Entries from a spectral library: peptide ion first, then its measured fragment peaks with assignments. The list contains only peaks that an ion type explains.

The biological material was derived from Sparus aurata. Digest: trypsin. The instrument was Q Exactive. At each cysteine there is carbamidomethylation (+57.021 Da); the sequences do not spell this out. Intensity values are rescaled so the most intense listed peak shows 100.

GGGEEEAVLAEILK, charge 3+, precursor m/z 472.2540
102.055 / 43% = imm E
115.050 / 14% = b2
129.102 / 48% = y1-18
130.086 / 26% = y1-17
147.112 / 53% = y1
244.092 / 12% = int GGE
260.195 / 41% = y2
284.195 / 17% = int AVL
301.113 / 11% = b4
314.169 / 66% = int LAE
316.112 / 12% = int GEE
373.279 / 29% = y3
412.144 / 13% = b5-18
427.253 / 25% = int LAEI
430.154 / 13% = b5
484.310 / 15% = y4-18
502.320 / 30% = y4
573.357 / 92% = y5
612.222 / 18% = b7-18
630.234 / 32% = b7
686.440 / 100% = y6
729.301 / 10% = b8
785.505 / 12% = y7
Confidence: 0.99